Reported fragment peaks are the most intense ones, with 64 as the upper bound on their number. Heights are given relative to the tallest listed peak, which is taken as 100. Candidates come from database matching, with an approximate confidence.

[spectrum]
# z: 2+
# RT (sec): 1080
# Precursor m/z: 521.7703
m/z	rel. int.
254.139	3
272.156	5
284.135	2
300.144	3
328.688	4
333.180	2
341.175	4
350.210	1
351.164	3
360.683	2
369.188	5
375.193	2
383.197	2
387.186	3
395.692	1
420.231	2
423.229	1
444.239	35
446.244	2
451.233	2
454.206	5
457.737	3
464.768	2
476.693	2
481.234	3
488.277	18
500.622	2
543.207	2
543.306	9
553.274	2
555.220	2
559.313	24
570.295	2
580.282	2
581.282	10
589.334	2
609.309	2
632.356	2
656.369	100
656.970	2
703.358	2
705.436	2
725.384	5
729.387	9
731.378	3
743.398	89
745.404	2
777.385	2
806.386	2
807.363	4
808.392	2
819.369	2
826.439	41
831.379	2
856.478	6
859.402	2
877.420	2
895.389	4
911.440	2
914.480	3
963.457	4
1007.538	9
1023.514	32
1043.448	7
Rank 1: EGISPALEAR [99%]
Modifications: none
Formula: C44H75N13O16
Calculated monoisotopic mass: 1041.5455 Da
Explained intensity: 50%
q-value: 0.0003
Neutral mass: 1041.526 Da
Order taken from the database: E1-G2, E8-R10
Peak annotations:
375.19,y3
488.28,y4
559.31,y5
656.37,y6
328.69,y6++
743.40,y7
856.48,y8
387.19,b4
725.38,y7-H2O
420.23,y8-NH3++
272.16,a3

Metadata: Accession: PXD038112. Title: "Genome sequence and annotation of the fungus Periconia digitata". Source organism: Periconia digitata. Proteomic data were generated to support genome annotation of the fungus Periconia digitata, grown in several liquid media. Mycelium proteins were extracted sequentially with different buffers and analysed by LC-MS/MS. Sample details: strain: Y3 (CNCM I-4278); material: mycelium. Digest: trypsin. Mass spectrometer used: timsTOF Pro.